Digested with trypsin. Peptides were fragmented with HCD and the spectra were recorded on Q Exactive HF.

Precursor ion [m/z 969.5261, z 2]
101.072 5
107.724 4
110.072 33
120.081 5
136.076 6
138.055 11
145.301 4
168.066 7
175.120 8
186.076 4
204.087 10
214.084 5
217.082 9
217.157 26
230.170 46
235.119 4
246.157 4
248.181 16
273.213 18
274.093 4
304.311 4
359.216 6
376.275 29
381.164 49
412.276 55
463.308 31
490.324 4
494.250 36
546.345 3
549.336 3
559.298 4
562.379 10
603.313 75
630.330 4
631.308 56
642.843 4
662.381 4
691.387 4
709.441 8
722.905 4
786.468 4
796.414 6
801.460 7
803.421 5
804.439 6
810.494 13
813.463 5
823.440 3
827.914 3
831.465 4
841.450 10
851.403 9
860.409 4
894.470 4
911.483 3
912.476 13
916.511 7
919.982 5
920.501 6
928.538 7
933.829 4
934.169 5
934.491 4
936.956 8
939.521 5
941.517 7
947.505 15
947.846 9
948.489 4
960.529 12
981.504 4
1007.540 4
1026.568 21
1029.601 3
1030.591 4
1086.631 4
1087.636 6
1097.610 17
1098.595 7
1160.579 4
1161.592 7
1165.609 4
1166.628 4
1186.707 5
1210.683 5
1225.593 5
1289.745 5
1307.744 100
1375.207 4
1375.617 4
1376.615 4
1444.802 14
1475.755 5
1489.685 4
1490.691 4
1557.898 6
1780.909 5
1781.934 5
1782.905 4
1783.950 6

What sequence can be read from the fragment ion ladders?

Neutral mass 1937.038 Da (precursor m/z 969.5261, 2+).

In the y series, reading runs from the C-terminus and begins at water plus a proton (19.018):
y1 376.275: +357.257 = K(+229.16)
y2 463.308: +87.033 = S
y3 562.379: +99.071 = V
y4 709.441: +147.062 = F
y5 810.494: +101.053 = T
y6 939.521: +129.027 = E
y7 1026.568: +87.047 = S
y8 1097.610: +71.042 = A
y9 1210.683: +113.073 = L/I
y10 1307.744: +97.061 = P
y11 1444.802: +137.058 = H
y12 1557.898: +113.096 = L/I
From the final y ion to the whole peptide (MH+): 380.15 = C(+47.98) with the terminal +229.16

From a start of one proton (1.007), the b ions read from the N-terminal end:
b1 381.164: +380.157 = C(+47.98) with the terminal +229.16
b2 494.250: +113.086 = L/I
b3 631.308: +137.058 = H
b5 841.450: +210.142 = a gap (could be L/I + P, in either order)
b6 912.476: +71.026 = A
b(n) 1475.755: +563.279 = residues left unassigned
From the final b ion to the whole peptide (MH+ minus water): 444.28 = a gap (could be K(+229.16) + S, in either order)

The match is the peptide [TMT6plex]-C[Trioxidation]LHPLASETFVSK[TMT6plex]. Its calculated mass is 1937.033 Da. The ladders do not distinguish L from I.

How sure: 0.90
Interpreted peaks:
110.072  imm H
120.081  imm F
217.082  internal SE
230.170  cleaved tag
235.119  internal HP
376.275  y1
381.164  b1
463.308  y2
494.250  b2
562.379  y3
603.313  a3
631.308  b3
709.441  y4
722.905  y11 2+
810.494  y5
823.440  b5-H2O
841.450  b5
894.470  b6-H2O
912.476  b6
939.521  y6
960.529  parent-H2O 2+
981.504  b7-H2O
1026.568  y7
1097.610  y8
1210.683  y9
1289.745  y10-H2O
1307.744  y10
1444.802  y11
1475.755  b11
1557.898  y12